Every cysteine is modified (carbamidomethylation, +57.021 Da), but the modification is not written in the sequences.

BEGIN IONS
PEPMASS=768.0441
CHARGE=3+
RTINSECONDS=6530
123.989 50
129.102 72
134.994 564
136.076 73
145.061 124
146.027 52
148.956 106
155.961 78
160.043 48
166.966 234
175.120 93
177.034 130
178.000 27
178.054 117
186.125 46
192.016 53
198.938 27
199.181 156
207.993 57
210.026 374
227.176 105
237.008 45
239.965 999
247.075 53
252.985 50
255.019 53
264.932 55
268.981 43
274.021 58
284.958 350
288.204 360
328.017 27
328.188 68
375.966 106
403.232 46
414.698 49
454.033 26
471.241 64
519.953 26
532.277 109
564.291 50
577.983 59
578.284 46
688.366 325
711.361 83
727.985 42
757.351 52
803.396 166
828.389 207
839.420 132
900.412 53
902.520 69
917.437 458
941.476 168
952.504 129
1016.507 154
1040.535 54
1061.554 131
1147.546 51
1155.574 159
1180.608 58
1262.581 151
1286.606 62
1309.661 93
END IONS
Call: GKDQQEAALVDMVNDGVEDLR (near certain, 99%)
Chemical formula: C94H156N28O37S; Theoretical neutral mass: 2301.0907 Da; Precursor mass error: +8.6 ppm; Intensity explained: 36%; Bond coverage: 14 of 20; Protein: Glutathione S-transferase P (GSTP1, P09211)
Fragment ions: y1 (175.120), b2 (186.125), y2 (288.204), int(LVD) (328.188), y3 (403.232), b8^2 (414.698), b9^2 (471.241), y4 (532.277), b11^2 (578.284), y6 (688.366), b7 (757.351), y7 (803.396), b8 (828.389), y8-NH3 (900.412), y8 (917.437), b9 (941.476), y9 (1016.507), b10 (1040.535), y10 (1147.546), b11 (1155.574), y11 (1262.581), b12 (1286.606)

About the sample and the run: Taxonomy: Homo sapiens. Method used for fragmentation: HCD.